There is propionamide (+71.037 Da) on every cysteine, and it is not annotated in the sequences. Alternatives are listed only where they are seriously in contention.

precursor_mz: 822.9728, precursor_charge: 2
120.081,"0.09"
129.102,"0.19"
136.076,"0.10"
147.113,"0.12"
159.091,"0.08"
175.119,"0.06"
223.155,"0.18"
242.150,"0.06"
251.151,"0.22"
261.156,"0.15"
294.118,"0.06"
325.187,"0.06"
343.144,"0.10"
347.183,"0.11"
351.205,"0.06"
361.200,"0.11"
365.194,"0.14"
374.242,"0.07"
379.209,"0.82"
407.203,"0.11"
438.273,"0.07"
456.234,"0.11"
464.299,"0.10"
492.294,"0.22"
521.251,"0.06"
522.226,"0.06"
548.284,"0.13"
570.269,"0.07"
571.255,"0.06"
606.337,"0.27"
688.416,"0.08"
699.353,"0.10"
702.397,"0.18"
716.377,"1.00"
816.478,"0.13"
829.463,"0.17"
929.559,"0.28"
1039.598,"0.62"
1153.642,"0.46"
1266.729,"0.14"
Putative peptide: LQHINPLLPACLNK 0.99
PTMs: only the fixed ones | Molecular formula: C74H125N21O19S | Mass error: +7.8 ppm | Bond coverage: 10 of 13 | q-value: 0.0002 | Protein: Mini-chromosome maintenance complex-binding protein (MCMBP, Q9BTE3) | Residues: 315-328 | Organism: Homo sapiens | Measured neutral mass: 1643.931 Da
Peak identities:
120.081,"0.09" [?]
129.102,"0.19" [y1-H2O]
136.076,"0.10" [?]
147.113,"0.12" [y1]
159.091,"0.08" [?]
175.119,"0.06" [?]
223.155,"0.18" [internal HI-CO]
242.150,"0.06" [b2]
251.151,"0.22" [internal HI]
261.156,"0.15" [y2]
294.118,"0.06" [?]
325.187,"0.06" [internal INP]
343.144,"0.10" [internal PAC]
347.183,"0.11" [?]
351.205,"0.06" [?]
361.200,"0.11" [b3-H2O]
365.194,"0.14" [internal HIN]
374.242,"0.07" [y3]
379.209,"0.82" [b3]
407.203,"0.11" [?]
438.273,"0.07" [internal INPL]
456.234,"0.11" [?]
464.299,"0.10" [a4]
492.294,"0.22" [b4]
521.251,"0.06" [?]
522.226,"0.06" [?]
548.284,"0.13" [y4]
570.269,"0.07" [internal PACLN]
571.255,"0.06" [?]
606.337,"0.27" [b5]
688.416,"0.08" [?]
699.353,"0.10" [y6-NH3]
702.397,"0.18" [y12++]
716.377,"1.00" [y6]
816.478,"0.13" [b7]
829.463,"0.17" [y7]
929.559,"0.28" [b8]
1039.598,"0.62" [y9]
1153.642,"0.46" [y10]
1266.729,"0.14" [y11]

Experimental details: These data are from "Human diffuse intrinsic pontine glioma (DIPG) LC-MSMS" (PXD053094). Species: Homo sapiens. Recorded for this sample: material: anti-Flag immunoprecipitate from whole-cell lysate; extract: Flag affinity pull-down, SDS-PAGE gel bands. Digestion enzyme: trypsin. Note that the data were acquired on Q Exactive HF with HCD fragmentation.